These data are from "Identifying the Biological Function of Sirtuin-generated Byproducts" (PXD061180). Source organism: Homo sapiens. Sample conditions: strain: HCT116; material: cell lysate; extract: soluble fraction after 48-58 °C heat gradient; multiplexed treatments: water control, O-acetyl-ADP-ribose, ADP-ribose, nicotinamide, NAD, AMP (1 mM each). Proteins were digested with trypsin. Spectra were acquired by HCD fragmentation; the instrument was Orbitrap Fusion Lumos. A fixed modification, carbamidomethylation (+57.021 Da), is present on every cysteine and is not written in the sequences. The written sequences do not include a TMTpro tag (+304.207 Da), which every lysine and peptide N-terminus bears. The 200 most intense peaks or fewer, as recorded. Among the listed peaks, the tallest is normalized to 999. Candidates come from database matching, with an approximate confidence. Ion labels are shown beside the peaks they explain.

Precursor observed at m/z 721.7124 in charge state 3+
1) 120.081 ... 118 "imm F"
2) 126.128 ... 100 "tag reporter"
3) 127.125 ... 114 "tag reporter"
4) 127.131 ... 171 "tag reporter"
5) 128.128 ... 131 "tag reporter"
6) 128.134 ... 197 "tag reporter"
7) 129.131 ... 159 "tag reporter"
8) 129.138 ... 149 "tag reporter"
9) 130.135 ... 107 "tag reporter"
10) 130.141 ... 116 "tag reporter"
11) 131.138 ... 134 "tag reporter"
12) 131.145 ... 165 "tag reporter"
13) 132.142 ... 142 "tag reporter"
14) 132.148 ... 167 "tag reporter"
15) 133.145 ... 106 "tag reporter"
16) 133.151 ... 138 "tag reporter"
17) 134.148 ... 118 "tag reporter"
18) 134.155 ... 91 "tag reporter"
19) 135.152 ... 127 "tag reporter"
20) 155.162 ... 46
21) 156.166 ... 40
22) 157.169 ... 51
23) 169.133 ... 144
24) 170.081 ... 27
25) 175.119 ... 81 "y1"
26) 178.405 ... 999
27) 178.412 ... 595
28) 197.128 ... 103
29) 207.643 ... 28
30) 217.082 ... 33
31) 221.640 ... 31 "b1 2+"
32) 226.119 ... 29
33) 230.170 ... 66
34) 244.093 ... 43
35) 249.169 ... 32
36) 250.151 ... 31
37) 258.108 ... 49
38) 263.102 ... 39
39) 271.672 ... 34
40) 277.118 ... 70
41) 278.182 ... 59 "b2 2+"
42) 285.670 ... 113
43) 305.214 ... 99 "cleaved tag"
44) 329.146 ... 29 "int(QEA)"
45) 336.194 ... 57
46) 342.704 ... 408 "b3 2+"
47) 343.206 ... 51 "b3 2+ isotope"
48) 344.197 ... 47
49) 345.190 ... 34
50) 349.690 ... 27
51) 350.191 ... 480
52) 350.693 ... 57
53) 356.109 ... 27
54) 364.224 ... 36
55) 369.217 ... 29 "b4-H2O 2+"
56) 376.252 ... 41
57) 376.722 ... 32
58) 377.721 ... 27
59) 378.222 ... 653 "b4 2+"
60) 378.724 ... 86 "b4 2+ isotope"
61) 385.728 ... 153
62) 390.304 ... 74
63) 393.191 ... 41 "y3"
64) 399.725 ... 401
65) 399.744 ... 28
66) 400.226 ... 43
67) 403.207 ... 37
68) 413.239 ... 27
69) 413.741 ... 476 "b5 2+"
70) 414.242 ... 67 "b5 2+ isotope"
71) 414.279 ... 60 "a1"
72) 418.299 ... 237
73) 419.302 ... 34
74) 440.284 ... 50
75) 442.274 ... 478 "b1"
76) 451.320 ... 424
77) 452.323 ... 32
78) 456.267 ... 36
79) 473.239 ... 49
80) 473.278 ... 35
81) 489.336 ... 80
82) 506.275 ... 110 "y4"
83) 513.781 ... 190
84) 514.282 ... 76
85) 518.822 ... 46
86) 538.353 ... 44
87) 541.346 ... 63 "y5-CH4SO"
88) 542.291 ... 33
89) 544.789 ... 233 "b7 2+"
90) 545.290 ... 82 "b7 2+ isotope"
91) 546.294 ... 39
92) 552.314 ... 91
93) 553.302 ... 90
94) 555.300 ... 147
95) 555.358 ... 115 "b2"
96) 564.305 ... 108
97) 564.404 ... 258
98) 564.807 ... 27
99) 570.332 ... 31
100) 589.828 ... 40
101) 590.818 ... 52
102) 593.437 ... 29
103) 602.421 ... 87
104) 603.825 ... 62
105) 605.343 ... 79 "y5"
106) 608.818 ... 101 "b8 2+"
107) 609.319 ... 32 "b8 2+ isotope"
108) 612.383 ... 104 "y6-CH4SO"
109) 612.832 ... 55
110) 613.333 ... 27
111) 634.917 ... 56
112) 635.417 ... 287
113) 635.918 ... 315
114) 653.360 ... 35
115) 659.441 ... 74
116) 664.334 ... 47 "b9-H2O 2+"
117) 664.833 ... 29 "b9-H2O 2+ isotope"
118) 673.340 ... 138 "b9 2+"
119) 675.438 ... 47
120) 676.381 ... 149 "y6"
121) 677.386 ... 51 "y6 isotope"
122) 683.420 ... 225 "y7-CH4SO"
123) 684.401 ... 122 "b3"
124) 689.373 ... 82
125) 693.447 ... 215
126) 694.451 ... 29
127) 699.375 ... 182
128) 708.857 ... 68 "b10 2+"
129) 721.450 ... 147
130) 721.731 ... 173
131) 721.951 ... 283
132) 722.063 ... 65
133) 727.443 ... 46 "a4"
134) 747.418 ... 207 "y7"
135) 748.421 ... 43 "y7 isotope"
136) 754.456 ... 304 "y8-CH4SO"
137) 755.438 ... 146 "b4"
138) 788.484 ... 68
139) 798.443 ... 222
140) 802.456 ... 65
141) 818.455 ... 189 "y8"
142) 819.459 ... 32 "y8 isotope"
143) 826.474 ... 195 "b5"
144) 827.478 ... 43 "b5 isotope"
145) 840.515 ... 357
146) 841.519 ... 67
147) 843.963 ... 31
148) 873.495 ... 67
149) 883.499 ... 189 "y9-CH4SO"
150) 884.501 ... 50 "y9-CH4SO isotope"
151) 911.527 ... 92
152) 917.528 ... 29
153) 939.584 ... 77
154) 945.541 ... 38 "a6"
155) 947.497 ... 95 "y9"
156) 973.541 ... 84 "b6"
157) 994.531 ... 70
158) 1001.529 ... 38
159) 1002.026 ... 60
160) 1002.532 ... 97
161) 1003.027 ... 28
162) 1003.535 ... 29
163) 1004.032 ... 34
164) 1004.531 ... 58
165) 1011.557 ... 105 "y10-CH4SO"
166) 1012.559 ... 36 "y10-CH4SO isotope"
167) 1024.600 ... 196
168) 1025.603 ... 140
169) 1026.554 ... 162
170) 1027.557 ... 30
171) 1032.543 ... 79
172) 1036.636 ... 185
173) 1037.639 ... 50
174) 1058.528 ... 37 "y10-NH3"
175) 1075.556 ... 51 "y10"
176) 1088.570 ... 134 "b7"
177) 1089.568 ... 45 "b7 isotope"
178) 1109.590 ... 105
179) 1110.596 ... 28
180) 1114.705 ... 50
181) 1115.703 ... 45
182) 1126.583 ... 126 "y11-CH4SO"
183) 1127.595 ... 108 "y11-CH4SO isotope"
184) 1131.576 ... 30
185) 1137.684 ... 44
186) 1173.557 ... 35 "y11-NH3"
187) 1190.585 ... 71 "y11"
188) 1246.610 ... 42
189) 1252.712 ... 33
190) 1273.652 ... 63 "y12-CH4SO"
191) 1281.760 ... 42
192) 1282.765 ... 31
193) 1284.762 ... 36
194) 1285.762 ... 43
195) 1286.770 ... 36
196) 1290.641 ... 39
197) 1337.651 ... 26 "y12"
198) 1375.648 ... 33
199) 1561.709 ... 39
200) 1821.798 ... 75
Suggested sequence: HIEAAFDQEAAAVLM[Oxidation]AR 0.99
Modified residues: oxidation on M15; Molecular formula: C88[13C]7H152N24[15N]2O29S; Share of listed intensity explained: 45%; Cleavages seen: 15 of 16; From protein: Protein transport protein Sec23B (SEC23B, Q15437); Protein positions: 514-530; Precursor neutral mass: 2162.115 Da; Order not fixed by the main ion series: M15-A16